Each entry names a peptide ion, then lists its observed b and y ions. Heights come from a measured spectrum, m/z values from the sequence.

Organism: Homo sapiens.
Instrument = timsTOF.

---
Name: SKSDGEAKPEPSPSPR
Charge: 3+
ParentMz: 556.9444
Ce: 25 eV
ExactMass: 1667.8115
mz: [418.193,456.257,515.246,533.288,543.289,563.772,626.320,640.341,727.350,803.389,1029.485]
intensity: [83,49,74,18,44,44,100,71,73,42,84]
ann: ["b4","y4","b10++","y10++","y5","b11++","y12++","y6","y14++","b8","b10"]

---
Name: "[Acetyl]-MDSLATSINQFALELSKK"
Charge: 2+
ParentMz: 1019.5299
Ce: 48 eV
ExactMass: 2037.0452
mz: [376.117,489.201,560.238,661.286,788.488,935.556,1377.774,1478.821]
intensity: [100,70,61,39,53,55,65,85]
ann: ["b3","b4","b5","b6","y7","y8","y12","y13"]

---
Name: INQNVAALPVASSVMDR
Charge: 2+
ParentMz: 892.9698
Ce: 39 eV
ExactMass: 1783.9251
mz: [356.193,421.186,470.236,569.304,607.287,640.341,694.319,711.378,765.356,824.462,961.477,1020.584,1074.561,1091.621,1145.598,1216.635,1315.704,1429.747]
intensity: [29,25,26,49,27,36,43,55,29,37,100,27,45,26,12,23,29,13]
ann: ["b3","y3","b4","b5","y5","b6","y6","b7","y7","b8","y9","b10","y10","b11","y11","y12","y13","y14"]

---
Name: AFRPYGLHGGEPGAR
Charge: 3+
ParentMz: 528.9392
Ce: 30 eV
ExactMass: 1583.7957
mz: [375.214,390.691,400.230,403.221,471.751,472.267,500.262,528.772,529.273,557.275,586.294,593.294,605.802,635.330,643.316,692.352,780.375,805.436,1185.580]
intensity: [13,34,30,15,25,29,27,20,100,13,14,29,11,16,21,36,12,24,10]
ann: ["b3","y8++","y4","b7++","b8++","b4","b9++","b10++","y5","y11++","y6","b11++","y12++","b5","y7","b6","y8","b7","b11"]

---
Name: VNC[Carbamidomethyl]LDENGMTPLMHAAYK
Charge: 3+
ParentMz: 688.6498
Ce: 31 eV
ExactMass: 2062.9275
mz: [310.176,374.149,465.747,589.309,602.260,667.323,731.303,731.844,789.358,845.900,902.367,925.915,930.487,982.937]
intensity: [59,62,72,90,69,74,76,65,100,60,36,79,56,68]
ann: ["y2","b3","y8++","y5","b5","y12++","b6","y13++","y14++","y15++","b8","y16++","y8","y17++"]

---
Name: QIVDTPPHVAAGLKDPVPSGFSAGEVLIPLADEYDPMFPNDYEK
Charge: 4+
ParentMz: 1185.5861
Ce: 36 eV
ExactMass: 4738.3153
mz: [276.155,439.219,456.245,554.246,570.755,628.269,709.800,765.341,869.978,912.410,918.504,972.422,1028.964,1043.450,1058.563,1085.506,1107.581,1140.503,1171.611,1186.621,1199.562,1255.530,1285.666,1342.208,1398.750,1418.593,1501.194]
intensity: [72,61,44,61,100,47,65,69,42,39,69,71,35,24,47,66,99,28,97,75,35,37,49,71,45,19,63]
ann: ["y2","y3","b4","y4","y9++","y10++","y11++","y6","b17++","y7","b18++","y16++","y17++","y8","b10","y18++","b22++","y9","b24++","b12","y20++","y10","b26++","b27++","b28++","y11","y27++"]

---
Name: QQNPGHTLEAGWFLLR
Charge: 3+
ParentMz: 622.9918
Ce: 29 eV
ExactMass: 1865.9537
mz: [257.124,274.681,288.203,367.721,371.167,401.287,431.750,503.241,548.355,552.814,567.270,660.310,734.435,748.904,791.456,805.926,862.493,991.536,1104.620,1133.533,1205.668,1399.748]
intensity: [38,100,38,48,32,30,37,62,73,63,46,36,28,22,62,38,53,61,19,29,36,17]
ann: ["b2","y4++","y2","y5++","b3","y3","y7++","b9++","y4","y9++","b11++","b12++","y5","y13++","y6","y14++","y7","y8","y9","b11","y10","y12"]

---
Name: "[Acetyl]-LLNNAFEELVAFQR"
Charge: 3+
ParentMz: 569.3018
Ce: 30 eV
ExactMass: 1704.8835
mz: [310.679,367.221,383.229,450.246,497.272,521.283,568.309,620.352,715.377,733.436,844.420,862.478,973.463,991.521,1138.589]
intensity: [77,51,28,100,55,100,83,50,21,34,42,45,59,41,17]
ann: ["y5++","y6++","b3","y3","b4","y4","b5","y5","b6","y6","b7","y7","b8","y8","y9"]

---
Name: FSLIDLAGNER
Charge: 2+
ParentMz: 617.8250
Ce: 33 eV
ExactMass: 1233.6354
mz: [235.108,348.192,461.276,475.226,546.263,576.303,659.347,689.387,774.374,817.445,887.458,1000.542,1087.574]
intensity: [17,22,9,100,47,10,34,19,70,15,84,13,14]
ann: ["b2","b3","b4","y4","y5","b5","y6","b6","y7","b8","y8","y9","y10"]

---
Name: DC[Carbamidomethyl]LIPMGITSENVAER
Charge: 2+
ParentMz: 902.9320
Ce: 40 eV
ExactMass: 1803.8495
mz: [276.065,304.162,375.199,389.149,474.267,502.233,588.310,599.286,717.353,787.348,804.385,900.432,905.432,1001.479,1018.516,1075.538,1206.578,1303.631,1416.715,1430.665]
intensity: [38,27,8,100,14,83,17,32,8,8,12,12,8,18,23,18,17,16,10,8]
ann: ["b2","y2","y3","b3","y4","b4","y5","b5","y6","b7","y7","b8","y8","b9","y9","y10","y11","y12","y13","b13"]

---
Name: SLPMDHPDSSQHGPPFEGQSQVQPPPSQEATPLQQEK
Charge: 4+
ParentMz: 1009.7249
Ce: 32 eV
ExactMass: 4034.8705
mz: [544.244,726.870,742.409,775.396,839.426,914.494,1171.595,1244.053,1647.741]
intensity: [66,76,25,100,76,24,41,88,44]
ann: ["b5","y13++","y6","y14++","y15++","y8","y10","b23++","b31++"]